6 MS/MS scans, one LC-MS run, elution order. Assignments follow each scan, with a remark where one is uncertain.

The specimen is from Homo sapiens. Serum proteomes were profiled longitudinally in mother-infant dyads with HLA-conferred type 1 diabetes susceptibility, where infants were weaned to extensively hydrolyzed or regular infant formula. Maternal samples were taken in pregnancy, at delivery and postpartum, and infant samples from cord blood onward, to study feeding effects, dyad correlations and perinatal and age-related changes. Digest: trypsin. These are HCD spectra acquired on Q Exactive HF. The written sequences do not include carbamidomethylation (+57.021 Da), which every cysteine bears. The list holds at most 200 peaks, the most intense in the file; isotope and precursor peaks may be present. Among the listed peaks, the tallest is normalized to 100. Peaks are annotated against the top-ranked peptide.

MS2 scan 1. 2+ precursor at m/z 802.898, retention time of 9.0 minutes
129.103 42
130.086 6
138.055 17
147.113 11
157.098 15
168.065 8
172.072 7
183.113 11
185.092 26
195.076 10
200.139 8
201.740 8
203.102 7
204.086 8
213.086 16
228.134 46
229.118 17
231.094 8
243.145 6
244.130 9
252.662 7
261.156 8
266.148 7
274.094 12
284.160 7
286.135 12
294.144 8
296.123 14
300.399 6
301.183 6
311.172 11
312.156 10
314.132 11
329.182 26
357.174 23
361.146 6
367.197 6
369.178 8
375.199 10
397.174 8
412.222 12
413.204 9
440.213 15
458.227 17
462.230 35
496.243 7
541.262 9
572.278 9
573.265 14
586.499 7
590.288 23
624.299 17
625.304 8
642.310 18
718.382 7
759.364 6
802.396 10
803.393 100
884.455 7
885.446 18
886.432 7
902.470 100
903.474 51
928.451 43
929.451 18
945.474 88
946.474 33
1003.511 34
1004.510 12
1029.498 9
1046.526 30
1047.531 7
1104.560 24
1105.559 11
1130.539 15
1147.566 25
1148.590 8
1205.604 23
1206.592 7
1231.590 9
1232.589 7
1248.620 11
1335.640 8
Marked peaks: y1-H2O at 129.103, y1-NH3 at 130.086, y1 at 147.113, internal GV at 157.098, internal PS at 185.092, a3 at 200.139, internal TT at 203.102, b3 at 228.134, internal VE at 229.118, y2-H2O at 243.145, y2-NH3 at 244.130, y2 at 261.156, a4 at 329.182, b4 at 357.174, y3 at 375.199, b5-H2O at 440.213, b5 at 458.227, y4 at 462.230, b6-H2O at 541.262, b11++ at 572.278, y5-NH3 at 573.265, y5 at 590.288, b7-H2O at 642.310, y8-NH3 at 928.451, y8-NH3 M+1 at 929.451, y8 at 945.474, y8 M+1 at 946.474, y9-NH3 at 1029.498, y9 at 1046.526, y9 M+1 at 1047.531, y10-NH3 at 1130.539, y10 at 1147.566, y11-NH3 at 1231.590, y11-NH3 M+1 at 1232.589, y11 at 1248.620
Sequences that fit:
  AGVETTTPSK(carb)QSNNK 80%

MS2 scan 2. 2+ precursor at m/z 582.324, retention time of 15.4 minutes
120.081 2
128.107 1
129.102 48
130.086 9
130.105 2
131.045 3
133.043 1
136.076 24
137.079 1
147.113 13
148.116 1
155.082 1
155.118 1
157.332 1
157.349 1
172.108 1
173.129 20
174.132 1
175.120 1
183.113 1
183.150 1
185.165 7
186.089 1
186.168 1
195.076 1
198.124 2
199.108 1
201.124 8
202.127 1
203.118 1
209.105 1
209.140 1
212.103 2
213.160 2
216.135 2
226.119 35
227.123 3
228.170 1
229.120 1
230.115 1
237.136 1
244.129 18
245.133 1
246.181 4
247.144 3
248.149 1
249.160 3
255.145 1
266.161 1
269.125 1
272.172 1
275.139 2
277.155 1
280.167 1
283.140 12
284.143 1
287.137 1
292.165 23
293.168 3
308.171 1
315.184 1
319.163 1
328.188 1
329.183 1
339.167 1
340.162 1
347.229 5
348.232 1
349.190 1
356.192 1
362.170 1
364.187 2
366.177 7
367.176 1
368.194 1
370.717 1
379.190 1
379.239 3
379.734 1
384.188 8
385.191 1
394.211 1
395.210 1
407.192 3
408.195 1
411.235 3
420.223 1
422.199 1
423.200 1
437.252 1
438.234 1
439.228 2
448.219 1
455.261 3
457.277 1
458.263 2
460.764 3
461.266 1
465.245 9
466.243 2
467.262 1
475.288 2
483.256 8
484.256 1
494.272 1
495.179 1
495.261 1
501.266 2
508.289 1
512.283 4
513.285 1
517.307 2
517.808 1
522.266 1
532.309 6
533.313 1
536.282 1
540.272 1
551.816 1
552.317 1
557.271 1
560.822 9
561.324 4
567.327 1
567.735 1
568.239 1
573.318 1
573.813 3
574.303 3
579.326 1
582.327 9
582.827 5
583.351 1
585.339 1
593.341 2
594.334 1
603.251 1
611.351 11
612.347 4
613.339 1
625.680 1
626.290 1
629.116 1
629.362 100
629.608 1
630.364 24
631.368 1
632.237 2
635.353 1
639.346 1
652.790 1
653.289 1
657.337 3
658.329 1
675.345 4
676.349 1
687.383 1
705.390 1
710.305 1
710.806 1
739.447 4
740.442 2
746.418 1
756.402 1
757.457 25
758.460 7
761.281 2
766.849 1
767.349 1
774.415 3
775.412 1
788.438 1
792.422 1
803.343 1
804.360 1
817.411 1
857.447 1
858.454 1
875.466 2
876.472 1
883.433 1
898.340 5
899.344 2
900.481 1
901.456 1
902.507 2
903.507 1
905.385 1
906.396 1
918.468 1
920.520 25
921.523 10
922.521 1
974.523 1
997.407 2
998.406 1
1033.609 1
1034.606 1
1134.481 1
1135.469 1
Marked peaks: y1-H2O at 129.102, y1-NH3 at 130.086, y1-H2O M+1 at 130.105, b1 at 131.045, imm(Y) at 136.076, imm(Y) M+1 at 137.079, y1 at 147.113, y1 M+1 at 148.116, internal PG at 155.082, internal TV-CO at 173.129, internal TV-CO M+1 at 174.132, internal TV-H2O at 183.113, internal GQ at 186.089, internal TV at 201.124, internal TV M+1 at 202.127, internal QT-H2O at 212.103, a2 at 216.135, b2-H2O at 226.119, b2-H2O M+1 at 227.123, y2-H2O at 228.170, internal QT at 230.115, b2 at 244.129, b2 M+1 at 245.133, y2 at 246.181, internal IY-CO at 249.160, internal GQT-H2O at 269.125, internal IY at 277.155, internal PGQ at 283.140, internal PGQ M+1 at 284.143, internal GQT at 287.137, internal YK at 292.165, internal YK M+1 at 293.168, y6++ at 315.184, internal QTV at 329.183, y3 at 347.229, y3 M+1 at 348.232, y7-NH3++ at 370.717, internal PGQT at 384.188, internal PGQT M+1 at 385.191, b3 at 407.192, b3 M+1 at 408.195, internal KPGQ at 411.235, y4-H2O at 457.277, y4-NH3 at 458.263, y8++ at 460.764, y8++ M+1 at 461.266, y4 at 475.288, internal PGQTV at 483.256, internal PGQTV M+1 at 484.256, y9++ at 517.307, y9++ M+1 at 517.808, y5 at 532.309, y5 M+1 at 533.313, prec-H2O++ at 573.318, prec-NH3++ at 573.813, prec++ at 582.327, prec++ M+1 at 582.827, y6-H2O at 611.351, y6 at 629.362, y6 M+1 at 630.364, y6 M+2 at 631.368, y7-H2O at 739.447, y7 at 757.457, y7 M+1 at 758.460, y8-H2O at 902.507, y8-H2O M+1 at 903.507, b8 at 918.468, y8 at 920.520, y8 M+1 at 921.523, y8 M+2 at 922.521, y9 at 1033.609, y9 M+1 at 1034.606
Sequences that fit:
  (carb)-SIYKPGQTVK 90%
Protein: Alpha-2-macroglobulin (A2M, P01023) | Location: 136-145

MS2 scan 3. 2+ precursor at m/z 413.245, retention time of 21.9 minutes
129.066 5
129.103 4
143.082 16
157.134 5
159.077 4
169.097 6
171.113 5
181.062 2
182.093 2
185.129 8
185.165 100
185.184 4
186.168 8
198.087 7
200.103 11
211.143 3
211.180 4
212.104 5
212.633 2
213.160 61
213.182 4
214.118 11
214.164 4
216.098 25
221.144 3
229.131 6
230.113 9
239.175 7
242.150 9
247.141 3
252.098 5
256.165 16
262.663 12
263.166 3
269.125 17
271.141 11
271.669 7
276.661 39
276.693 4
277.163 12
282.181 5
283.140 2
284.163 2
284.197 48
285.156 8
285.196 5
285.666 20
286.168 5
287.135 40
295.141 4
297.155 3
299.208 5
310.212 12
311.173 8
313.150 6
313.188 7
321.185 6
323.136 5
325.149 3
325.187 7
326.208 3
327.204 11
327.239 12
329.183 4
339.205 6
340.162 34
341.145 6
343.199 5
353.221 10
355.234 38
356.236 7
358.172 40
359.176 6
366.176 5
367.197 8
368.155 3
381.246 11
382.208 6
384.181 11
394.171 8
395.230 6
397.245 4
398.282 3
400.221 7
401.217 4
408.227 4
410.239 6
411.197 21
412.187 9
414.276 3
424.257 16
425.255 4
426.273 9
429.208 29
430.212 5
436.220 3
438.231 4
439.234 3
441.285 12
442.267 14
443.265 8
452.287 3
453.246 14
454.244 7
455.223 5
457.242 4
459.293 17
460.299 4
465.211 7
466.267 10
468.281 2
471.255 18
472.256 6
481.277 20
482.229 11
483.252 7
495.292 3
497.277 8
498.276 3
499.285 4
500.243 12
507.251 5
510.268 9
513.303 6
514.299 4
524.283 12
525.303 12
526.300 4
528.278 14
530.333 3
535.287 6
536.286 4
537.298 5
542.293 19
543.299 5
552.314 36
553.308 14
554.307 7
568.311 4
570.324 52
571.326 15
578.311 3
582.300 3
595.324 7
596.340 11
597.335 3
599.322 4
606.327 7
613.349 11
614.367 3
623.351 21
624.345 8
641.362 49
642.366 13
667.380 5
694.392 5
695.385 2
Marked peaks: y2-H2O at 211.143, b2 at 242.150, a3 at 285.196, b3 at 313.188, y4-H2O at 382.208, y4 at 400.221, b4 at 426.273, y5 at 513.303, b6 at 597.335, b7 at 694.392
Sequences that fit:
  IQALNGPL 25%

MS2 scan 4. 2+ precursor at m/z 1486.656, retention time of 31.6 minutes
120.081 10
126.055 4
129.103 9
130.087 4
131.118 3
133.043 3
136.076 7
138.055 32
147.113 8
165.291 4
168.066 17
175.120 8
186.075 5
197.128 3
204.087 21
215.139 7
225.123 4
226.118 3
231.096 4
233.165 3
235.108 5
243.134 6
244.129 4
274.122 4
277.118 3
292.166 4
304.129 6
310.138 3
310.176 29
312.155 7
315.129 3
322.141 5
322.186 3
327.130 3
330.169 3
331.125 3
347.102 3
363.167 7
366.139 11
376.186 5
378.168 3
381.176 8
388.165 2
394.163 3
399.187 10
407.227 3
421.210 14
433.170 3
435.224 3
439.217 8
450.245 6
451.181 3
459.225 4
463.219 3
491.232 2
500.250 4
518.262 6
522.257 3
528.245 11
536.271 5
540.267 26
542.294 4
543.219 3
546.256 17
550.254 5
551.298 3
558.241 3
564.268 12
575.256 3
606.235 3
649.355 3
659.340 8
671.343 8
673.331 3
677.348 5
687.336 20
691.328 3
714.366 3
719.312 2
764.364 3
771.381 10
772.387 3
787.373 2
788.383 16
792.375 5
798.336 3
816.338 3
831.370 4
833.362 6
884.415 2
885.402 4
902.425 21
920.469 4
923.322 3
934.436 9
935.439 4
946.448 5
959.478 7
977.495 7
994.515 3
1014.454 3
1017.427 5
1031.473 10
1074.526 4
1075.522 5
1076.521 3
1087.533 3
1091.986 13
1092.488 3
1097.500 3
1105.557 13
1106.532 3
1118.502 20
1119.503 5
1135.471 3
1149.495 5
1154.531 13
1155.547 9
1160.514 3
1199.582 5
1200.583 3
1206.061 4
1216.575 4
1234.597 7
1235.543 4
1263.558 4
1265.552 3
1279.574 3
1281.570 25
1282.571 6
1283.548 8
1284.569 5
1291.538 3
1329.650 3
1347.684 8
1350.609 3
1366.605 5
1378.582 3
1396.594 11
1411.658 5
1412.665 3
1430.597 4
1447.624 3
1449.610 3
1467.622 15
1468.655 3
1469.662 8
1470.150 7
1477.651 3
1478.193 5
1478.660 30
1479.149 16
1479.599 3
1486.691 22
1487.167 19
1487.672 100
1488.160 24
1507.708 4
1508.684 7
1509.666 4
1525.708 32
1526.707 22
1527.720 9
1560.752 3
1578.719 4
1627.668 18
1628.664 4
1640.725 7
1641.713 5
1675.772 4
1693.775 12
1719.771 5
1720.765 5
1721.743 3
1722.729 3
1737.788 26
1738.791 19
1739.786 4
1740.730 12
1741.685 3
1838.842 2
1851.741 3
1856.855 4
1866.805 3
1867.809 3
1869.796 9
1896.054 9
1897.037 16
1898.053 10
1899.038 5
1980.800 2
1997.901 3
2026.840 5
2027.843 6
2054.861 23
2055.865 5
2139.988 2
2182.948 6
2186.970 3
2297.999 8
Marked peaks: imm(F) at 120.081, imm(C(cam)) at 133.043, imm(Y) at 136.076, y1 at 175.120, b2 at 274.122, internal GYT-H2O at 304.129, internal GYT at 322.141, y2 at 322.186, internal PN(deam)N at 327.130, internal NLC at 388.165, y4 at 450.245, y5 at 551.298, b6 at 606.235, a7 at 691.328, y6 at 714.366, b7 at 719.312, y7 at 771.381, y7 M+1 at 772.387, b8-NH3 at 816.338, b8 at 833.362, y8 at 934.436, y8 M+1 at 935.439, b9 at 946.448, y9 at 1097.500, y19-H2O++ at 1118.502, y10 at 1154.531, b11 at 1235.543, y11-H2O at 1265.552, y11 at 1283.548, y23++ at 1284.569, y12 at 1411.658, y12 M+1 at 1412.665, b13-NH3 at 1430.597, b13 at 1447.624, prec-H2O++ at 1477.651, y13-H2O at 1507.708, y13-NH3 at 1508.684, y13 at 1525.708, y13 M+1 at 1526.707, y13 M+2 at 1527.720, y14 at 1640.725, y15-H2O at 1719.771, y15-H2O M+1 at 1720.765, y15 at 1737.788, y15 M+1 at 1738.791, y15 M+2 at 1739.786, y16 at 1866.805, y16 M+1 at 1867.809, y17 at 2026.840, y17 M+1 at 2027.843
Sequences that fit:
  LCMGSGLNLCEPN(deam)NKEGYYGYTGAFR 95%
Protein: Serotransferrin (TF, P02787) | Location: 516-541

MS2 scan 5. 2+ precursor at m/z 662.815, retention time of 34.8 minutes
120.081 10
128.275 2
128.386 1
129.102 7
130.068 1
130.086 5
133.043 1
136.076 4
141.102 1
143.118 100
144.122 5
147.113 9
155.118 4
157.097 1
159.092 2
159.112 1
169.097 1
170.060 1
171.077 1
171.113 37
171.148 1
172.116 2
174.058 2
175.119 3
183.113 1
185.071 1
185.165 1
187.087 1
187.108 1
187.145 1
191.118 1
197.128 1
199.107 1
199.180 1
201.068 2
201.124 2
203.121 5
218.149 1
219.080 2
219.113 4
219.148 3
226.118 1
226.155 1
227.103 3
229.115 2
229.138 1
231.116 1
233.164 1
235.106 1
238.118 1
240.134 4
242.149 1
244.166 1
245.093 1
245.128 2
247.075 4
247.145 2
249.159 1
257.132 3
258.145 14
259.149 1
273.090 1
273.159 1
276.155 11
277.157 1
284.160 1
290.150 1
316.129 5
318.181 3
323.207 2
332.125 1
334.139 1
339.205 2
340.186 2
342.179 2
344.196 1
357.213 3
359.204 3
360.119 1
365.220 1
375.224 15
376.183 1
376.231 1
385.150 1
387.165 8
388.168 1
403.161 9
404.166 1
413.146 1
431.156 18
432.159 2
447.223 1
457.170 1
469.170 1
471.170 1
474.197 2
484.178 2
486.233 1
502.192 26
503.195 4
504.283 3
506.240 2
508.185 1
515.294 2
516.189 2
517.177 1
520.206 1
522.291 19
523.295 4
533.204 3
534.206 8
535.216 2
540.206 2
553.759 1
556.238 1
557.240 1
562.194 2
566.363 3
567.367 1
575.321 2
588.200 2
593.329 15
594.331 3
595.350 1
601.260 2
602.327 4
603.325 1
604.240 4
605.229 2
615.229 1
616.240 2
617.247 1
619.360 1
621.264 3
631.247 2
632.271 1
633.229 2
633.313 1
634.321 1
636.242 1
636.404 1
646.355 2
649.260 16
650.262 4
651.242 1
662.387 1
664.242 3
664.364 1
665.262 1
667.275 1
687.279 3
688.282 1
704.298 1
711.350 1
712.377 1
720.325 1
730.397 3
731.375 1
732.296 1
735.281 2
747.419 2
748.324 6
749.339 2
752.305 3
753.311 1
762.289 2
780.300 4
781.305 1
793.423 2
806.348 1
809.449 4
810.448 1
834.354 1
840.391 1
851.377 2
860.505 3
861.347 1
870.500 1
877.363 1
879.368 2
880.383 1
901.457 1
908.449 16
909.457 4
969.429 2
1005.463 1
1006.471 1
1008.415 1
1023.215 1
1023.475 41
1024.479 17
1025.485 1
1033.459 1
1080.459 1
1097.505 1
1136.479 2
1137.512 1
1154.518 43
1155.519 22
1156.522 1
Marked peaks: no assignments
Sequences that fit: not identified

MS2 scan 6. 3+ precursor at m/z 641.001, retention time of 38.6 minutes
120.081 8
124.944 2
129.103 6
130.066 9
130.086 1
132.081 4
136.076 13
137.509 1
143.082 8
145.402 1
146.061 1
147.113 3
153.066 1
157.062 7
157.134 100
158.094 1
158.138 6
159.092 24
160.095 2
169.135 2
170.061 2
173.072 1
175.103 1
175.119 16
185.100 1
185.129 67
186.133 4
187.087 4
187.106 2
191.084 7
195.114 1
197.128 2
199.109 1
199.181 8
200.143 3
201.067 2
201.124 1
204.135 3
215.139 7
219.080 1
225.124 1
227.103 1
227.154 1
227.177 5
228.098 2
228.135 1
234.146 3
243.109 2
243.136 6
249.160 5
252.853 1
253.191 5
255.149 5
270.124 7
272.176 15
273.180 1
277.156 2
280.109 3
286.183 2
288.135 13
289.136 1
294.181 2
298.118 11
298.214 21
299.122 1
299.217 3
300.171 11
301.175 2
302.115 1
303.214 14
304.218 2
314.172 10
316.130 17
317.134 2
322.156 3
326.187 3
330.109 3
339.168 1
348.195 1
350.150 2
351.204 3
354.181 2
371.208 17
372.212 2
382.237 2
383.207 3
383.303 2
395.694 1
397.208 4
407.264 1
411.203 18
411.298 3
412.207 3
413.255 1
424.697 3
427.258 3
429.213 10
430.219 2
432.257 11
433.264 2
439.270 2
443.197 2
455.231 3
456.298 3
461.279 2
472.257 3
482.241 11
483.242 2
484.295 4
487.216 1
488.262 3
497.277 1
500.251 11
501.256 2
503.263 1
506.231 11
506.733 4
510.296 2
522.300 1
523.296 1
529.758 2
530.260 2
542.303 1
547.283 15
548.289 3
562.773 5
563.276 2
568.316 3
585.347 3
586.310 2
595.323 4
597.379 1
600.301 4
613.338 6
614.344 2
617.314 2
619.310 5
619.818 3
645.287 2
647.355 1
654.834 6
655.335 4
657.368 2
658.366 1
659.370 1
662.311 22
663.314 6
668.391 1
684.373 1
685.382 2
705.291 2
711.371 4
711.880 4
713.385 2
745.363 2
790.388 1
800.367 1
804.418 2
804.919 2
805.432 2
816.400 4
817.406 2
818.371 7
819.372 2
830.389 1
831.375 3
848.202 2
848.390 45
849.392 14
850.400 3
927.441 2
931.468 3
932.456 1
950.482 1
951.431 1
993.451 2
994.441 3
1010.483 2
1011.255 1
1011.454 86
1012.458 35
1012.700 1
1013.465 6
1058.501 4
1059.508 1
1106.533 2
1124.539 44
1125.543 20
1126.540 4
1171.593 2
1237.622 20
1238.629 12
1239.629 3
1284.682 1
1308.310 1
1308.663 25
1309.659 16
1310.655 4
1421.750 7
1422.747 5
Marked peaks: no assignments
Sequences that fit: unassigned